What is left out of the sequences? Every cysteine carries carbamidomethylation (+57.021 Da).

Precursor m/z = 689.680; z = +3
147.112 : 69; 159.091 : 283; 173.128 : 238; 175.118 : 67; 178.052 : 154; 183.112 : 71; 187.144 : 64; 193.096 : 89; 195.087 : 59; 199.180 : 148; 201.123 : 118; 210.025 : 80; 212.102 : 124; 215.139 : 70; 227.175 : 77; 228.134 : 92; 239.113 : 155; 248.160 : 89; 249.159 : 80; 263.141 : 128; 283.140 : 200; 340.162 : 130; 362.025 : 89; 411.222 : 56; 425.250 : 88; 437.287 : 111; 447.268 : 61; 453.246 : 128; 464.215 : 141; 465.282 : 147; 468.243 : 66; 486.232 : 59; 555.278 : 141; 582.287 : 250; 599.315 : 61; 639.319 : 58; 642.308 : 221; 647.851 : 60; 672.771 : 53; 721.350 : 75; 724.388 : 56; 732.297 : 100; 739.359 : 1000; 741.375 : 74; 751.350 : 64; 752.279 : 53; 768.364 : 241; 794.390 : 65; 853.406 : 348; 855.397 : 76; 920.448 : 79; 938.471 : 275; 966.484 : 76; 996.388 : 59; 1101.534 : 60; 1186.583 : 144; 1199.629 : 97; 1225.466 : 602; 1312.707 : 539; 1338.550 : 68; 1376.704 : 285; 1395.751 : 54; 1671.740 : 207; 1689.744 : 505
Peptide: PGQGLEWIGYINPSSGYTK, probability 99%
Molecular formula: C95H139N23O29
Calculated monoisotopic mass: 2066.0109 Da
Matched intensity: 46%
Backbone bonds with an ion: 16 of 18
Order taken from the database: P1-Q3
Fragment annotation:
147.112 : 69 y1+; 159.091 : 283 immonium W; 173.128 : 238 none; 175.118 : 67 none; 178.052 : 154 none; 183.112 : 71 none; 187.144 : 64 none; 193.096 : 89 none; 195.087 : 59 none; 199.180 : 148 none; 201.123 : 118 none; 210.025 : 80 none; 212.102 : 124 internal-NP; 215.139 : 70 none; 227.175 : 77 none; 228.134 : 92 internal-IN; 239.113 : 155 none; 248.160 : 89 y2+; 249.159 : 80 none; 263.141 : 128 none; 283.140 : 200 b3+; 340.162 : 130 b4+; 362.025 : 89 none; 411.222 : 56 y3+; 425.250 : 88 a5+; 437.287 : 111 none; 447.268 : 61 none; 453.246 : 128 b5+; 464.215 : 141 none; 465.282 : 147 none; 468.243 : 66 y4+; 486.232 : 59 internal-GLEW; 555.278 : 141 y5+; 582.287 : 250 b6+; 599.315 : 61 none; 639.319 : 58 none; 642.308 : 221 y6+; 647.851 : 60 none; 672.771 : 53 none; 721.350 : 75 y7-H2O+; 724.388 : 56 none; 732.297 : 100 none; 739.359 : 1000 y7+; 741.375 : 74 none; 751.350 : 64 b7-NH3+; 752.279 : 53 none; 768.364 : 241 b7+; 794.390 : 65 none; 853.406 : 348 y8+; 855.397 : 76 none; 920.448 : 79 b9-H2O+; 938.471 : 275 b9+; 966.484 : 76 y9+; 996.388 : 59 none; 1101.534 : 60 b10+; 1186.583 : 144 y11+; 1199.629 : 97 none; 1225.466 : 602 none; 1312.707 : 539 none; 1338.550 : 68 none; 1376.704 : 285 none; 1395.751 : 54 none; 1671.740 : 207 none; 1689.744 : 505 none

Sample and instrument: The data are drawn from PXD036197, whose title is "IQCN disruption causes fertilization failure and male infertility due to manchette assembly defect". This one is from Mus musculus. The study examines how loss of the IQ-motif protein IQCN causes sperm head defects and fertilization failure. Calmodulin was immunoprecipitated from testes of wild-type and Iqcn knockout mice (two per group) and co-precipitated proteins were quantified label-free by LC-MS to find calmodulin-binding proteins altered by IQCN loss. The sample: strain: C57BL/6J; material: testis; time: 8 weeks of age; extract: calmodulin immunoprecipitation eluate. Enzymatic digestion was performed using trypsin. Instrument for these spectra: Q Exactive HF. Fragment m/z values are singly charged equivalents where a charge could be assigned, and as recorded otherwise.